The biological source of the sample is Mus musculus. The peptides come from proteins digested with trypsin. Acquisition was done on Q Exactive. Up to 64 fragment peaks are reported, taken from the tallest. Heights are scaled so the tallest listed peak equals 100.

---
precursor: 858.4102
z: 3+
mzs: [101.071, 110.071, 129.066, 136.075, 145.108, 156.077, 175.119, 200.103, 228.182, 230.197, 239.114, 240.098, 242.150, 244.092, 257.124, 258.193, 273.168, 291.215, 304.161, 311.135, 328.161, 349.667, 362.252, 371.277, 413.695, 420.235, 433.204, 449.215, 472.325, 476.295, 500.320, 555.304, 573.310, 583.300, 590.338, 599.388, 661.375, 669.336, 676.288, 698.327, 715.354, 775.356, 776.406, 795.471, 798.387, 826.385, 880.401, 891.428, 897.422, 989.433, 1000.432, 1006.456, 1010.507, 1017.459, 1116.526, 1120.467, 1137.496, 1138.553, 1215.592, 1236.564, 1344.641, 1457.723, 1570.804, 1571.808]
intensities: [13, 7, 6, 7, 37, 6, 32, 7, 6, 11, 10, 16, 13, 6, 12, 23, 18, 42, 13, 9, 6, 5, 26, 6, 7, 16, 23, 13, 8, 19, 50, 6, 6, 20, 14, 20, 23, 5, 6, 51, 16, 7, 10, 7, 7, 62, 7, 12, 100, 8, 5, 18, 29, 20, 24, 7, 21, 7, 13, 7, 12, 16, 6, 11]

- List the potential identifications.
  (+144.10)-QFYDQALQQAVMDDDANNAK(+144.10)
Est. probability: 99%

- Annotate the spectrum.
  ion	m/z
imm Q	101.071
imm Y	136.075
tag ion	145.108
internal QA	200.103
internal LQ	242.150
internal DQ	244.092
internal QQ	257.124
b1+	273.168
y1+	291.215
internal QQA	328.161
y2+	362.252
b2+	420.235
y3+	476.295
a3+	555.304
y4-NH3+	573.310
b3+	583.300
y4+	590.338
y5+	661.375
b4+	698.327
y6+	776.406
a5+	798.387
b5+	826.385
b6-NH3+	880.401
y7+	891.428
b6+	897.422
y8-NH3+	989.433
y8+	1006.456
b7+	1010.507
y9-NH3+	1120.467
y9+	1137.496
y10+	1236.564